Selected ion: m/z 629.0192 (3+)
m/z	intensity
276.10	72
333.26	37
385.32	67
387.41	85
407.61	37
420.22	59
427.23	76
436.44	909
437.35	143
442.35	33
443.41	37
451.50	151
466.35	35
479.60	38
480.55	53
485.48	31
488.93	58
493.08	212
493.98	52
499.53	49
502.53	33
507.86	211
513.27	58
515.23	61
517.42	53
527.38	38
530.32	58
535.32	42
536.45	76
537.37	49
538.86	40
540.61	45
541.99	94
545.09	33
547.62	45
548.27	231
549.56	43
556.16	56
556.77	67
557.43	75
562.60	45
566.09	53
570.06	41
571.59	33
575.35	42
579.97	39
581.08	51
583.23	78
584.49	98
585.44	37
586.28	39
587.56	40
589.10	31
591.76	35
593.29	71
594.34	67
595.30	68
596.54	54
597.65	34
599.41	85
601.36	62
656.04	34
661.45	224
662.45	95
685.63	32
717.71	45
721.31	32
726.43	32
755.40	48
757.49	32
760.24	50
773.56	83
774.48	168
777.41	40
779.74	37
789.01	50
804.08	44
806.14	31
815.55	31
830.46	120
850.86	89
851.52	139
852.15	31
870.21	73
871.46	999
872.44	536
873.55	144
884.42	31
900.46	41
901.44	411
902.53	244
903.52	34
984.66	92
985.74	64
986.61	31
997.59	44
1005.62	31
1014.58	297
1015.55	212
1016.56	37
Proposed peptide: AIAEQLFQLPLIQSGEK, probability 99%
Mods: none
Molecular formula: C86H141N21O26
Calculated mass: 1884.0357 Da
Precursor mass error: +0.1 ppm
Explained intensity: 58%
Cleavages seen: 12 of 16
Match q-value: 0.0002
Organism: Trypanosoma cruzi
Observed mass: 1884.036 Da
Order not shown by the fragments: A1-I2, A3-E4, L6-F7, E16-K17
Peak annotations: 276.10 -> y(2), 333.26 -> y(3), 385.32 -> b(4), 420.22 -> y(4), 436.44 -> y(8)++, 451.50 -> b(8)++, 493.08 -> y(9)++, 507.86 -> b(9)++, 513.27 -> b(5), 548.27 -> y(5), 661.45 -> y(6), 662.45 -> y(6) iso1, 773.56 -> b(7), 774.48 -> y(7), 850.86 -> y(15)++, 871.46 -> y(8), 872.44 -> y(8) iso1, 901.44 -> b(8), 902.53 -> b(8) iso1, 984.66 -> y(9), 985.74 -> y(9) iso1, 1014.58 -> b(9), 1015.55 -> b(9) iso1

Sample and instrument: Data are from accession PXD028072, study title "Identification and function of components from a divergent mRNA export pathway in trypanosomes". The sample is from Trypanosoma cruzi Dm28c. Conditions of this sample: strain: Dm28c; genotype: wild type. Protease for the digest: trypsin. Recorded on LTQ Orbitrap XL ETD. Expect fragment mass errors of up to 0.5 m/z.